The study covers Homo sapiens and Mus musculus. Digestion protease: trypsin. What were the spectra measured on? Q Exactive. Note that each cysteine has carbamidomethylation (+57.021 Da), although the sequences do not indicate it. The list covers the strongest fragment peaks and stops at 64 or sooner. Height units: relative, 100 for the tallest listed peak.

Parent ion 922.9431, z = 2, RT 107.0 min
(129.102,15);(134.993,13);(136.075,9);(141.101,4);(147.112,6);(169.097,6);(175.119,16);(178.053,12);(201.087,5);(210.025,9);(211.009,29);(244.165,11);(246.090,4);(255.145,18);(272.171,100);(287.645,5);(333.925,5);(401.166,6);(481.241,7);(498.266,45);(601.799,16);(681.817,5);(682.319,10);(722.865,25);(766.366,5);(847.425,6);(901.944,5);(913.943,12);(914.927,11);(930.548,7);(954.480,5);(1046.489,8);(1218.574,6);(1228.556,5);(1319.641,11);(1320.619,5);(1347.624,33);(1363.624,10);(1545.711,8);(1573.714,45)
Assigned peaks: y1 at 175.119 | y2 at 272.171 | y4 at 498.266 | y9 at 1046.489 | y10^2 at 601.799 | y12^2 at 722.865 | b4 at 401.166 | b11 at 1218.574 | b12 at 1347.624 | b14 at 1573.714 | y2-NH3 at 255.145 | y4-NH3 at 481.241 | a14 at 1545.711 | precursor-H2O^2 at 913.943 | int. AE at 201.087
Sequences that fit:
1. (ac)-AATDLERFSNAEPEPR, probability 90%
Calculated monoisotopic mass: 1843.8701 Da; Error: +0.9 ppm; Intensity explained: 62%; Bonds covered: 7 of 15; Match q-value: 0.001; Neutral mass: 1843.872 Da; Stretches of unproven order: A1-D4, L5-E6, F8-A11, P13-E14